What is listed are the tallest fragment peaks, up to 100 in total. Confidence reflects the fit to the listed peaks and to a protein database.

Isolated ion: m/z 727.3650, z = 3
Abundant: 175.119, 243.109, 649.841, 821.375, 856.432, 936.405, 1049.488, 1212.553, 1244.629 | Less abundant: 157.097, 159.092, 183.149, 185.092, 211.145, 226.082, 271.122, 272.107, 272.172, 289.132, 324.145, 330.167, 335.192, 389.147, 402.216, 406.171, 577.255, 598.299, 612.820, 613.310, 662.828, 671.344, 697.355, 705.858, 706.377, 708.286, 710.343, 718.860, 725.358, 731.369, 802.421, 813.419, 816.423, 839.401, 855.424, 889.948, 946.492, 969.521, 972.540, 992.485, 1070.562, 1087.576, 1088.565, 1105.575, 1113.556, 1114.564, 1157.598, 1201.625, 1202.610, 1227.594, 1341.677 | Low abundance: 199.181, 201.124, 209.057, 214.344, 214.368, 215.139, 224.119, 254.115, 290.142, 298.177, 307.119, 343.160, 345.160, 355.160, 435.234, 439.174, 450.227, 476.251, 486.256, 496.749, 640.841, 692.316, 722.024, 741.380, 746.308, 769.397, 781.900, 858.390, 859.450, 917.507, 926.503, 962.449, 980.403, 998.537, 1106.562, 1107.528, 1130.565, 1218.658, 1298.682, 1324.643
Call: C[Carbamidomethyl]KITDIAC[Carbamidomethyl]LLHNKYDSTK
Estimated probability: 99%
PTMs: carbamidomethylation on C1 and carbamidomethylation on C8
Chemical formula: C93H154N26O30S2
Monoisotopic mass: 2179.0766 Da
Precursor mass error: -1.6 ppm
Intensity explained: 23%
Cleavages seen: 13 of 17
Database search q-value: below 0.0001
Source protein: Peptidase A1 domain-containing protein (DPMN_011432, A0A9D4S1U7)
Species: Dreissena polymorpha
Neutral mass: 2179.073 Da
Labelled peaks:
402.216 b3+
289.132 b2+
992.485 y8+
271.122 b2-H2O+
889.948 y15++
855.424 y7+
946.492 y16++
839.401 y14++
1201.625 y10-NH3+
335.192 y3+
272.107 b2-NH3+
731.369 b6+
1105.575 y9+
330.167 int ITD
802.421 b7+
159.092 y3-H2O++
725.358 y12++
450.227 y4+
345.160 int IAC[Carbamidomethyl]
1218.658 y10+
741.380 y6+
962.449 b8+
781.900 y13++
496.749 y8++

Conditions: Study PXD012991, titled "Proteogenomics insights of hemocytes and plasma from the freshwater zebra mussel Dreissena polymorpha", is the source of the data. The sample comes from Dreissena polymorpha. Proteins were proteolysed with trypsin. MS/MS acquired on Q Exactive.